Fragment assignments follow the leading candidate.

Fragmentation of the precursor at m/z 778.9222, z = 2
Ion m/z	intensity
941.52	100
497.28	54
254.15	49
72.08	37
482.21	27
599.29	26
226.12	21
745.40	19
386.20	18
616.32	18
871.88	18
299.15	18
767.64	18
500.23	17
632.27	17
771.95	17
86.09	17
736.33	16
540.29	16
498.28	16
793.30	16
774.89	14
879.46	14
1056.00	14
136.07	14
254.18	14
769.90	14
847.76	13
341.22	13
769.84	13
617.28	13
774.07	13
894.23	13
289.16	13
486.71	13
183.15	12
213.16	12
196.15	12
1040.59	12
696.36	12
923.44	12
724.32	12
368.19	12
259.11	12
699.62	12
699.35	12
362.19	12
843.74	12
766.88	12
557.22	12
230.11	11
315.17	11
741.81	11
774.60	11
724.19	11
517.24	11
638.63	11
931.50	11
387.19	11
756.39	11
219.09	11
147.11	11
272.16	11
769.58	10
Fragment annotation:
72.08 → imm. V
254.15 → b3-H2O
272.16 → b3
497.28 → y4
500.23 → b5-NH3
517.24 → b5
599.29 → b6-NH3
616.32 → b6
745.40 → y6
769.90 → precursor-H2O++
941.52 → y8
1040.59 → y9
Candidate: ATVMNVPVTFPPQR, 0.90
Modified residues: none
Molecular formula: C70H113N19O19S
Calculated mass: 1555.8181 Da
Mass error: +7.6 ppm
Intensity explained: 34%
Bond coverage: 5 of 13
Order not shown by the fragments: A1-V3, M4-N5, P7-V8, T9-F10, P11-R14

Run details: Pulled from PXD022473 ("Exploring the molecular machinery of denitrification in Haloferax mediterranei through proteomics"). Species sampled: Haloferax mediterranei ATCC 33500. Conditions of this sample: strain: R-4 (ATCC 33500); material: membrane fraction (detergent micelles); genotype: wild type; treatment: anaerobic with 50 mM nitrate (denitrifying); time: 6 days anaerobic incubation; medium: 20% salt water with 0.5% yeast extract; extract: Triton X-100 solubilised membrane proteins; method: reversed-phase peptide LC, positive ESI QTOF, Auto MS/MS. Proteins were digested with trypsin. Spectra were acquired by CID fragmentation.